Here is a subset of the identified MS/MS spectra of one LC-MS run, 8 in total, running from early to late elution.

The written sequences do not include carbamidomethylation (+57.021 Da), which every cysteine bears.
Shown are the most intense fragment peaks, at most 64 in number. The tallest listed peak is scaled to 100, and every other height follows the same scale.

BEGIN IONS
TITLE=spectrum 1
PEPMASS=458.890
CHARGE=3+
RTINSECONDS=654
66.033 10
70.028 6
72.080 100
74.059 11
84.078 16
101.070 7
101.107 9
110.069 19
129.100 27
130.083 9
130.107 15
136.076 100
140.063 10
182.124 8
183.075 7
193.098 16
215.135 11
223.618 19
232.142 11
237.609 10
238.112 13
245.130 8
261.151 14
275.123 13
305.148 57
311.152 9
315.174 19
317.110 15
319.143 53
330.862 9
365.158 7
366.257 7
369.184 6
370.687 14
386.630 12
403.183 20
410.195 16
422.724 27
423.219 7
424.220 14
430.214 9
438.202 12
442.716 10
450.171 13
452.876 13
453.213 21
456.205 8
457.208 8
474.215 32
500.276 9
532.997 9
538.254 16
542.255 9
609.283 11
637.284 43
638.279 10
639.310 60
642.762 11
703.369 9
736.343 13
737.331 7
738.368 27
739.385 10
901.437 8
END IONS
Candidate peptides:
1. HHQAYVTNYNK (99%)
Order not fixed by the main ion series: none
Marked peaks: 74.059 [y1++ +K] | 261.151 [y2 +N] | 424.220 [y3 +Y] | 538.254 [y4 +N] | 639.310 [y5 +T] | 738.368 [y6 +V] | 901.437 [y7 +Y] | 275.123 [b2 +HH] | 403.183 [b3 +Q] | 474.215 [b4 +A] | 237.609 [b4++] | 637.284 [b5 +Y] | 319.143 [b5++] | 736.343 [b6 +V] | 129.100 [y1-H2O] | 130.083 [y1-NH3] | 311.152 [y5-H2O++] | 442.716 [y7-NH3++] | 542.255 [y9-NH3++] | 456.205 [b4-H2O] | 410.195 [b7-H2O++] | 609.283 [a5] | 452.876 [precursor-H2O+++] | 453.213 [precursor-NH3+++] | 72.080 [immonium V] | 101.070 [immonium Q] | 101.107 [immonium K] | 110.069 [immonium H] | 136.076 [immonium Y]

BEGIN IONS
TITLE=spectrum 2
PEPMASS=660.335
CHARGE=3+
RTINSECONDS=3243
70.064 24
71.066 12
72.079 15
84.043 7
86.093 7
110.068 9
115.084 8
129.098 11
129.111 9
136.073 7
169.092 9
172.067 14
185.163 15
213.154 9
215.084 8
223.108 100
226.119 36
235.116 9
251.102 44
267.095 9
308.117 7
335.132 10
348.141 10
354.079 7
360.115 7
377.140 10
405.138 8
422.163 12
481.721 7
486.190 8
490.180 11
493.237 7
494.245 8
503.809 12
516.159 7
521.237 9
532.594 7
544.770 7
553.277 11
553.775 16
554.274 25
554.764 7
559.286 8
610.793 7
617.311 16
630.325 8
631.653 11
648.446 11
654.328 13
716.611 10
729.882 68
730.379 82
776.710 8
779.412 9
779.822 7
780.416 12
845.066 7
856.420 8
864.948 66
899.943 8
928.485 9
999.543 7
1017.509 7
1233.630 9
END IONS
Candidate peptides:
1. SYGNVPQPHAVLYYSQR (90%)
Order not fixed by the main ion series: S1-Y2, G3-N4, P6-Q7, P8-H9, V11-Y13, Y14-R17
Marked peaks: 553.277 [y4] | 928.485 [y7 +VLY] | 999.543 [y8 +A] | 1233.630 [y10 +PH] | 617.311 [y10++] | 729.882 [y12++ +PQ] | 779.412 [y13++ +V] | 864.948 [y15++ +GN] | 251.102 [b2 +SY] | 422.163 [b4 +GN] | 521.237 [b5 +V] | 856.420 [y15-NH3++] | 405.138 [b4-NH3] | 481.721 [b9-H2O++] | 223.108 [a2] | 493.237 [a5] | 654.328 [precursor-H2O+++] | 226.119 [int PQ] | 70.064 [immonium P] | 72.079 [immonium V] | 110.068 [immonium H] | 136.073 [immonium Y] | 730.379 [y12++ M+1]

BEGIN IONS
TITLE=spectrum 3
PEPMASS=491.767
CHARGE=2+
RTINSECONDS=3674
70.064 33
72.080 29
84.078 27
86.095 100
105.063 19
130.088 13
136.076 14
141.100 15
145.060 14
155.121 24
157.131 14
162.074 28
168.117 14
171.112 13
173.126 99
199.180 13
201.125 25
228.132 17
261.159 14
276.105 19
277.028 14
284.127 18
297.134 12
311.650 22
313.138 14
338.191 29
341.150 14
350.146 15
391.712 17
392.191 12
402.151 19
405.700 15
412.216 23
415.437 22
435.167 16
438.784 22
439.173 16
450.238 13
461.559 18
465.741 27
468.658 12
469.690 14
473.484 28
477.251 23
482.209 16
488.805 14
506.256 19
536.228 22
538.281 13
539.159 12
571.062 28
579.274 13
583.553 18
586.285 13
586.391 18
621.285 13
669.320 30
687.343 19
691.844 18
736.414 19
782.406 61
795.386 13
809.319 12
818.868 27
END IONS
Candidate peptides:
1. SIIMYLDK (90%)
Order not fixed by the main ion series: S1-I2, Y5-K8
Marked peaks: 538.281 [y4] | 669.320 [y5 +M] | 782.406 [y6 +I] | 391.712 [y6++] | 201.125 [b2 +SI] | 130.088 [y1-NH3] | 173.126 [a2] | 86.095 [immonium L/I] | 136.076 [immonium Y]

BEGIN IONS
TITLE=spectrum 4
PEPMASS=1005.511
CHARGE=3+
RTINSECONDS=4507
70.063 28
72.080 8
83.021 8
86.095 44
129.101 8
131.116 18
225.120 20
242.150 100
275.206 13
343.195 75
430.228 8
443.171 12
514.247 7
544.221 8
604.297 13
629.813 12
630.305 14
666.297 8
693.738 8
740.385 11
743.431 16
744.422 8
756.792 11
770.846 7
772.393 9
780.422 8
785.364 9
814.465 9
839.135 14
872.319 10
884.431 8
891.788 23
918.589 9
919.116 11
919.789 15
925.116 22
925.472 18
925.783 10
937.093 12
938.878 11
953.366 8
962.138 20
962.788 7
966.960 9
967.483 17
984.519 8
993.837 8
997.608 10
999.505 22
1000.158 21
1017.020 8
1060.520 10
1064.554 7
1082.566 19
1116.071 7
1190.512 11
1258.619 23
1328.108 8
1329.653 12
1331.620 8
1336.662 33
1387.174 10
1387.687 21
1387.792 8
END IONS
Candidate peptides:
1. IQTPTDEVVVPYETLAPTSDDPEEIKK (90%)
Order not fixed by the main ion series: I1-Q2, P4-E7, P11-E13, T14-L15, P17-T18, S19-D21, P22-I25
Marked peaks: 275.206 [y2 +KK] | 743.431 [y6] | 1060.520 [y9 +SDD] | 1258.619 [y11 +PT] | 629.813 [y11++] | 1329.653 [y12 +A] | 772.393 [y14++ +TL] | 966.960 [y17++ +PYE] | 1336.662 [y24++] | 1387.174 [y25++ +T] | 242.150 [b2 +IQ] | 343.195 [b3 +T] | 785.364 [b7] | 884.431 [b8 +V] | 1082.566 [b10 +VV] | 129.101 [y1-H2O] | 225.120 [b2-NH3] | 1064.554 [b10-H2O] | 999.505 [precursor-H2O+++] | 604.297 [int PYETL] | 70.063 [immonium P] | 72.080 [immonium V] | 86.095 [immonium L/I] | 1387.687 [y25++ M+1]

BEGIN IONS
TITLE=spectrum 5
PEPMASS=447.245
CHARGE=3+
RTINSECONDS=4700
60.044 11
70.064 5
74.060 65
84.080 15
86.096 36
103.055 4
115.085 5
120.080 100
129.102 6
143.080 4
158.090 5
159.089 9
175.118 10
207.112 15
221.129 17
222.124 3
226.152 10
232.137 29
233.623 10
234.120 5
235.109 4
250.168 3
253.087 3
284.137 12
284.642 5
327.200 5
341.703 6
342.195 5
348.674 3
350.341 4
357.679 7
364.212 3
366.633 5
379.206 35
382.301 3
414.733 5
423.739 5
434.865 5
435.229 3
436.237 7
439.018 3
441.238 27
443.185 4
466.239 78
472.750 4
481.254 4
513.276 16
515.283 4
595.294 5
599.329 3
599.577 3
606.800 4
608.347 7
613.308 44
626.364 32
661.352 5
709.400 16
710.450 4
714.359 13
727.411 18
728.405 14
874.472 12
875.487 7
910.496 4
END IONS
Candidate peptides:
1. KPWTLTFSFGR (99%)
Order not fixed by the main ion series: K1-P2, W3-T4
Marked peaks: 175.118 [y1 +R] | 232.137 [y2 +G] | 379.206 [y3 +F] | 466.239 [y4 +S] | 233.623 [y4++] | 613.308 [y5 +F] | 714.359 [y6 +T] | 357.679 [y6++] | 226.152 [b2 +KP] | 513.276 [b4 +WT] | 626.364 [b5 +L] | 727.411 [b6 +T] | 364.212 [b6++] | 874.472 [b7 +F] | 481.254 [b8++ +S] | 158.090 [y1-NH3] | 595.294 [y5-H2O] | 348.674 [y6-H2O++] | 608.347 [b5-H2O] | 709.400 [b6-H2O] | 472.750 [b8-NH3++] | 441.238 [precursor-H2O+++] | 284.137 [int PW] | 60.044 [immonium S] | 70.064 [immonium P] | 74.060 [immonium T] | 84.080 [immonium K-NH3] | 86.096 [immonium L/I] | 120.080 [immonium F] | 159.089 [immonium W]

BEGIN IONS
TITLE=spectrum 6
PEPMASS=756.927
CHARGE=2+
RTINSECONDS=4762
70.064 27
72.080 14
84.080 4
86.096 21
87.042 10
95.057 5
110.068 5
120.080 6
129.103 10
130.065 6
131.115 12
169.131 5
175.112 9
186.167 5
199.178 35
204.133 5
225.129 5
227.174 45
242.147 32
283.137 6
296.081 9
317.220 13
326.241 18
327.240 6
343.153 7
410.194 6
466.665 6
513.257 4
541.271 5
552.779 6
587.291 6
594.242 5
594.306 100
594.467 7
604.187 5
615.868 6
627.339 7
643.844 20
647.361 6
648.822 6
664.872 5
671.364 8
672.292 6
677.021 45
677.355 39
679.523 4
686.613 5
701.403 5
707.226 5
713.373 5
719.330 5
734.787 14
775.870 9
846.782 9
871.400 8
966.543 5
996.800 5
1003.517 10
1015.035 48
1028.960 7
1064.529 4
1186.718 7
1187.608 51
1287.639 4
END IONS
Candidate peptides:
1. LLVPSDQIGCIIGK (90%)
Order not fixed by the main ion series: P4-S5, D6-I8, G9-I11, G13-K14
Marked peaks: 204.133 [y2 +GK] | 317.220 [y3 +I] | 647.361 [y6 +GCI] | 1003.517 [y9 +DQI] | 1187.608 [y11 +PS] | 594.306 [y11++] | 643.844 [y12++ +V] | 227.174 [b2 +LL] | 326.241 [b3 +V] | 129.103 [y1-H2O] | 199.178 [a2] | 242.147 [int QI] | 70.064 [immonium P] | 72.080 [immonium V] | 84.080 [immonium K-NH3] | 86.096 [immonium L/I]

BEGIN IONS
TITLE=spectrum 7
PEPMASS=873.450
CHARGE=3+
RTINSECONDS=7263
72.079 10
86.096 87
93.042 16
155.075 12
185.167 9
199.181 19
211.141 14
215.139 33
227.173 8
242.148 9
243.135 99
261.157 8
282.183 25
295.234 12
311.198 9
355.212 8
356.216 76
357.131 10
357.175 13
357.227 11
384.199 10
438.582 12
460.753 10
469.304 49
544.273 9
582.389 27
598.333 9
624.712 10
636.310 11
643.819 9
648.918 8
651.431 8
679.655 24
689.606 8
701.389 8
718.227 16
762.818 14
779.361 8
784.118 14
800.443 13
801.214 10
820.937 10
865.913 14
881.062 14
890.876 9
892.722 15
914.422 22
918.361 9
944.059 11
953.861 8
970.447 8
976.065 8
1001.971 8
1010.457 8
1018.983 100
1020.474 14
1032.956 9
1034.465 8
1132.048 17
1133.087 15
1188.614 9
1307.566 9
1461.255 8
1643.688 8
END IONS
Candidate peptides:
1. IELLLPIAIGDYTDFFSSMHHAK (90%)
Order not fixed by the main ion series: I1-E2, I7-Y12, T13-H20, H21-K23
Marked peaks: 355.212 [y3 +HAK] | 1307.566 [y11] | 970.447 [y17++] | 1018.983 [y18++ +P] | 1132.048 [y20++ +LL] | 1188.614 [y21++ +L] | 243.135 [b2 +IE] | 356.216 [b3 +L] | 469.304 [b4 +L] | 582.389 [b5 +L] | 779.361 [y7-H2O] | 1010.457 [y18-NH3++] | 215.139 [a2] | 282.183 [int PIA] | 86.096 [immonium L/I]

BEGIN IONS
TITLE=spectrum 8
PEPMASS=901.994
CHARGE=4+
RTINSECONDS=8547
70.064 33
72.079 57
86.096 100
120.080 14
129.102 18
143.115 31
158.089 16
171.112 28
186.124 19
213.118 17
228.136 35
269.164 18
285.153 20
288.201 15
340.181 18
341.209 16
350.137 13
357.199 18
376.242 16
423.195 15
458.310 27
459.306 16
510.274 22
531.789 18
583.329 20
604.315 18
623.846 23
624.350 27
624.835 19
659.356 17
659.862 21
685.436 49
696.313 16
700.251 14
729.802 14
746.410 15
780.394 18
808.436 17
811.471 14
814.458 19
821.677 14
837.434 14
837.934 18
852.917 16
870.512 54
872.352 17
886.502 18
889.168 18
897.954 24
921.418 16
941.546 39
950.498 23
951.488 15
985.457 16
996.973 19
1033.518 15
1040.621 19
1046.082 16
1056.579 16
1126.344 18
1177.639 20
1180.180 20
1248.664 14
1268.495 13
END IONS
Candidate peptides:
1. GILGFEYGIVQAPLGPDISGPELVAAVANAGGLGLLR (90%)
Order not fixed by the main ion series: G1-I2, L3-Y7, G8-I9, V10-Q11, P13-A26, N29-A30, G31-L33, G34-L35, L36-R37
Marked peaks: 288.201 [y2 +LR] | 458.310 [y4 +GL] | 685.436 [y7 +GGL] | 870.512 [y9 +NA] | 941.546 [y10 +A] | 1040.621 [y11 +V] | 171.112 [b2 +GI] | 780.394 [b7] | 950.498 [b9 +GI] | 1177.639 [b11 +VQ] | 1248.664 [b12 +A] | 583.329 [y13-NH3++] | 228.136 [int GGL] | 285.153 [int VAN] | 350.137 [int EYG] | 70.064 [immonium P] | 72.079 [immonium V] | 86.096 [immonium L/I] | 120.080 [immonium F]

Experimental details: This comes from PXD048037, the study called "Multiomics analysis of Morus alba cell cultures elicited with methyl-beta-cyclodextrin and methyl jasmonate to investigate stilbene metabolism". The biological material was derived from Morus alba. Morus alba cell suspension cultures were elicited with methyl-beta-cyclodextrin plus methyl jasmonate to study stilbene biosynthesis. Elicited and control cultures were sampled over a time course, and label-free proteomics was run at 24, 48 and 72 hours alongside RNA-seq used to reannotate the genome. Recorded for this sample: material: suspension culture cells; extract: total protein, phenol extraction, tryptic digest. Peptides were generated by digestion with trypsin. Spectra were acquired by CID fragmentation; the instrument was 6550 iFunnel Q-TOF LC/MS.